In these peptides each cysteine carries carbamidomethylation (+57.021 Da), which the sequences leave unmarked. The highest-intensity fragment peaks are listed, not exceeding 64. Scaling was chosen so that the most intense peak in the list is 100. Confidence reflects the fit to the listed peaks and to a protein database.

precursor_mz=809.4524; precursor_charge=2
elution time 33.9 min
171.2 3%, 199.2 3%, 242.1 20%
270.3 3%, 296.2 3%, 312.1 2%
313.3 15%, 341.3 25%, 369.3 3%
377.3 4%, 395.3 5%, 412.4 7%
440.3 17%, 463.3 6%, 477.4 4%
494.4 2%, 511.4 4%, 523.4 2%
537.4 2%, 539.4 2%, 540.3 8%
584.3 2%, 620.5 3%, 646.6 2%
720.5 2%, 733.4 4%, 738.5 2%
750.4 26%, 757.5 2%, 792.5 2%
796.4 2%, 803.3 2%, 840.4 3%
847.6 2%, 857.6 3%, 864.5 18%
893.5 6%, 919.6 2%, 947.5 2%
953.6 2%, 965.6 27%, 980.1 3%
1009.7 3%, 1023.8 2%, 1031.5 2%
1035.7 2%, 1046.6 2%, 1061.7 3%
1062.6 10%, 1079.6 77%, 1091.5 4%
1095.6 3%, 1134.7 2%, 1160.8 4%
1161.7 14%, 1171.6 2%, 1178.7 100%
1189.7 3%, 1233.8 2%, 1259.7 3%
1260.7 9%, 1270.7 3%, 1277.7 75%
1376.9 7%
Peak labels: y3 +TTR = 377.3, y4 +Y = 540.3, y6 +PL = 750.4, y7 +N = 864.5, y9 +NT = 1079.6, y10 +V = 1178.7, y11 +V = 1277.7, y12 +V = 1376.9, b3 +AGL = 242.1, b4 +V = 341.3, b5 +V = 440.3, b6 +V = 539.4, y6-NH3 = 733.4, y7-NH3 = 847.6, y9-NH3 = 1062.6, y10-H2O = 1160.8, y10-NH3 = 1161.7, y11-H2O = 1259.7, y11-NH3 = 1260.7, a4 = 313.3, a5 = 412.4, a6 = 511.4, y8 or b10 = 965.6
Proposed peptides:
1. AGLVVVNTNPLYTTR [0.99]
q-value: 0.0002
Order not fixed by the main ion series: A1-L3, N7-T8, P10-L11, T13-R15

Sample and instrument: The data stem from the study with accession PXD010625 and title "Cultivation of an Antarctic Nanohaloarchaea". Sample details: run type: fraction series; organism: Candidatus Nanohaloarchaeum antarcticus with Halorubrum lacusprofundi (enrichment co-culture); material: cells (whole cell protein extract); extract: SDS-PAGE gel slice, in-gel trypsin digest; fraction: gel slice 52-95 kDa. Digestion was done with trypsin. Instrument for these spectra: Orbitrap Fusion Lumos. Fragment tolerance: 0.5 m/z.